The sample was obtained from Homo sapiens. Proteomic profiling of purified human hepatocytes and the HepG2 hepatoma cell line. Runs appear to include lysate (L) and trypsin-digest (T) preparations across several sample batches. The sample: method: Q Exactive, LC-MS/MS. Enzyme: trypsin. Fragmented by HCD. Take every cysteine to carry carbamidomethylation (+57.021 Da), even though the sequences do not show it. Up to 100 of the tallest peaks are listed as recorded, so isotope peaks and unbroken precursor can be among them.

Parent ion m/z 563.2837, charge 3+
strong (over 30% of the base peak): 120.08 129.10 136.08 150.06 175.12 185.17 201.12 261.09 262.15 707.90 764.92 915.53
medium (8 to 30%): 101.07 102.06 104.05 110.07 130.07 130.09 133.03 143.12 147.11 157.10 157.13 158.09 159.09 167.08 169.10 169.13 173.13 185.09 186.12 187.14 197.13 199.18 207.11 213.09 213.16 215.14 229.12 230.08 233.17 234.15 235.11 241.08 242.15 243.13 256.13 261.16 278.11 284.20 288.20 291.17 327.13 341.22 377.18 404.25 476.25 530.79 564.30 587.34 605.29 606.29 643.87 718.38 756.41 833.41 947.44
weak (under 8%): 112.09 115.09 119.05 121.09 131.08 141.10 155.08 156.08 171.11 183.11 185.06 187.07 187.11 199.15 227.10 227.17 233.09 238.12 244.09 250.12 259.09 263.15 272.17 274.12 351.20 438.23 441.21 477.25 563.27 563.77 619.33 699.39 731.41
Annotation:
102.06 → imm(E)
112.09 → imm(R-NH3)
157.10 → a2
158.09 → y1-NH3
159.09 → imm(W)
167.08 → b2-H2O
175.12 → y1
185.09 → b2
238.12 → b3-H2O
256.13 → b3
262.15 → y2
263.15 → y2 isotope
351.20 → b4-H2O
377.18 → y3
438.23 → b5-H2O
476.25 → y4
477.25 → y4 isotope
605.29 → y5
606.29 → y5 isotope
718.38 → y6
833.41 → y7
947.44 → y8
Best hit: SPAISWVNN[+0.9840]LEVDSR, 55%; else SPAISWVN[+0.9840]NLEVDSR, 45%
Localization is not certain.
Protein's organism: Homo sapiens
Precursor neutral mass: 1686.829 Da